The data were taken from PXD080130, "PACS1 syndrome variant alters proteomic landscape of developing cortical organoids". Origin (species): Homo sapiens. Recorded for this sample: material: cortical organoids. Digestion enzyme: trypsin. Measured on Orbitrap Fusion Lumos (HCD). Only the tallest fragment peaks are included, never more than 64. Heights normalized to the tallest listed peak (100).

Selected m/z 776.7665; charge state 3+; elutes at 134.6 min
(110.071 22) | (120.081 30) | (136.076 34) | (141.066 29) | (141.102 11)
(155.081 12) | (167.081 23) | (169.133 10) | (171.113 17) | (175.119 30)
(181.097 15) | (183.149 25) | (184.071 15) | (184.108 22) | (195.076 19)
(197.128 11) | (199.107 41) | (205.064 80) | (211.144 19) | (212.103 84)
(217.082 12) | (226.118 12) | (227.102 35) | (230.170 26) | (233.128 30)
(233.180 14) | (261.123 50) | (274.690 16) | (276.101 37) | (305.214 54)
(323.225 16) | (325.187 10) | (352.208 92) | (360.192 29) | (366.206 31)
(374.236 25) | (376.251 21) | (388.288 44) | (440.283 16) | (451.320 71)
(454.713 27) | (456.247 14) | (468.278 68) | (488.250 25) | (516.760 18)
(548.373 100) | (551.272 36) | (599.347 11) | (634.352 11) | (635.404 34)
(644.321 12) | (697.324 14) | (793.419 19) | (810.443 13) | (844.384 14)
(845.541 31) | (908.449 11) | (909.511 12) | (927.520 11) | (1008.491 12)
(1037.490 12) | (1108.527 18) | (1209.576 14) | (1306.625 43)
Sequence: [TMTpro]-S[Phospho]PQQTVPYVVPLSPK[TMTpro], fairly high, 90%
Mods: a TMTpro tag on the N-terminus, phosphorylation on S1 and a TMTpro tag on K15 | Chemical formula: C92[13C]14H173N20[15N]4O31P | Precursor error: -0.5 ppm | Share of listed intensity explained: 21% | Cleavages seen: 5 of 14 | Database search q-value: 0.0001 | Source protein: Sex comb on midleg-like protein 2 (SCML2, Q9UQR0) | Taxon: Homo sapiens | Stretches of unproven order: S1-Q3, Q4-V10, P11-L12
Fragment assignments: {"y1": 451.320, "y2": 548.373, "y2++": 274.690, "y3": 635.404, "y5": 845.541, "b3": 697.324, "b3-H3PO4": 599.347, "b6-H3PO4": 927.520, "immonium Y": 136.076, "intact tag": 305.214}